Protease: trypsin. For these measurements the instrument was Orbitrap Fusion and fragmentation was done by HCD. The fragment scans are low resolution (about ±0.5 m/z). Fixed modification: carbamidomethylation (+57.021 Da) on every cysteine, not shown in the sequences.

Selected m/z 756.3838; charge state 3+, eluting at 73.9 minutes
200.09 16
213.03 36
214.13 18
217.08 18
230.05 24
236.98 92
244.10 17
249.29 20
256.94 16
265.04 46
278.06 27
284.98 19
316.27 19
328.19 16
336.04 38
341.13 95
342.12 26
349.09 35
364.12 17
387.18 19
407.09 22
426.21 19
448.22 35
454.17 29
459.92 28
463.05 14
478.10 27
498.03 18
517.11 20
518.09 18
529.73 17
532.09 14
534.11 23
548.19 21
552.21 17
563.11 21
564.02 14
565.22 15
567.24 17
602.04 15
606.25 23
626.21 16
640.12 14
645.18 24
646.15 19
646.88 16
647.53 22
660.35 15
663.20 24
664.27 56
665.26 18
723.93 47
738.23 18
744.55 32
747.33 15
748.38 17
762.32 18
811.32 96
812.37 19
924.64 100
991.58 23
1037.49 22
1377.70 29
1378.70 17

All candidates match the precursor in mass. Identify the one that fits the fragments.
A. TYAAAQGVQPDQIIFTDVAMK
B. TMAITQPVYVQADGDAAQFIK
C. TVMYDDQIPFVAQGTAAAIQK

Answer: A (TYAAAQGVQPDQIIFTDVAMK). The counts of b and y ions that match are 17 for A, 5 for B and 2 for C.

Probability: 99%
Fragment assignments: 236.98: a2, 265.04: b2, 278.06: y2, 336.04: b3, 349.09: y3, 407.09: b4, 448.22: y4, 478.10: b5, 552.21: b11^2+, 563.11: y5, 606.25: b6, 645.18: b7-H2O, 663.20: b7, 664.27: y6, 665.26: y6 iso1, 744.55: y13-H2O^2+, 762.32: b8, 811.32: y7, 812.37: y7 iso1, 1037.49: y9, 1377.70: y12, 1378.70: y12 iso1